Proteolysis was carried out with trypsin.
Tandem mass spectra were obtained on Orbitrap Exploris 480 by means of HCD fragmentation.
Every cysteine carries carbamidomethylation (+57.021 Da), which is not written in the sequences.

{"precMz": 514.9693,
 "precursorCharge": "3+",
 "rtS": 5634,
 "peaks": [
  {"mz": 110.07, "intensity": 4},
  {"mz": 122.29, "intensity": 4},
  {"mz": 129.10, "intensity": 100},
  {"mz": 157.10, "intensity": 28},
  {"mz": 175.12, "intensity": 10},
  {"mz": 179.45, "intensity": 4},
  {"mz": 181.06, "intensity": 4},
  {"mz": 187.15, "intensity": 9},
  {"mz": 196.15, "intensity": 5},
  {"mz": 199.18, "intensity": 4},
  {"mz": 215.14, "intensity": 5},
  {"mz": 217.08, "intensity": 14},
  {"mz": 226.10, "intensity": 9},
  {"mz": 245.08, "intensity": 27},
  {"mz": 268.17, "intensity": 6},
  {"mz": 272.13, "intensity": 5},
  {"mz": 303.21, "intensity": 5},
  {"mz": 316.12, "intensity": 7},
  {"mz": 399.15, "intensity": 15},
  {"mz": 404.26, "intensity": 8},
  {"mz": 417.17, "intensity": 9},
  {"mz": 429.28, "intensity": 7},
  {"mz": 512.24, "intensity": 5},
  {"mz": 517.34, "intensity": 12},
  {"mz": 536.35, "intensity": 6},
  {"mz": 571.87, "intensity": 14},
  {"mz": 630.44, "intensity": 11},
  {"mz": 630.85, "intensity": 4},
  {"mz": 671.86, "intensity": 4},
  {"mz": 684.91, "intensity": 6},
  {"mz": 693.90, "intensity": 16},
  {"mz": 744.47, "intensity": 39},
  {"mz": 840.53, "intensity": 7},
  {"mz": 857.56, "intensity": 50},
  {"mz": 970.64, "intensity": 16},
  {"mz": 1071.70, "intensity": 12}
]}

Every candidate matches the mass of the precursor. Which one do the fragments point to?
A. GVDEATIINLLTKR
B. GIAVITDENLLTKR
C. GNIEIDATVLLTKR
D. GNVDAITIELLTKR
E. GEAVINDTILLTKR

A. Ion matches (b and y): 15 for A, 6 for B, 5 for C, 5 for D and 5 for E.

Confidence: 0.99
What each peak is: a2 = 129.10, b2 = 157.10, y1 = 175.12, internal TI-CO = 187.15, internal TI = 215.14, internal DE-CO = 217.08, internal DE = 245.08, b3 = 272.13, y2 = 303.21, internal DEA = 316.12, y3 = 404.26, internal DEAT = 417.17, y7 2+ = 429.28, y4 = 517.34, y9 2+ = 536.35, y10 2+ = 571.87, y5 = 630.44, y12 2+ = 693.90, y6 = 744.47, y7-NH3 = 840.53, y7 = 857.56, y8 = 970.64, y9 = 1071.70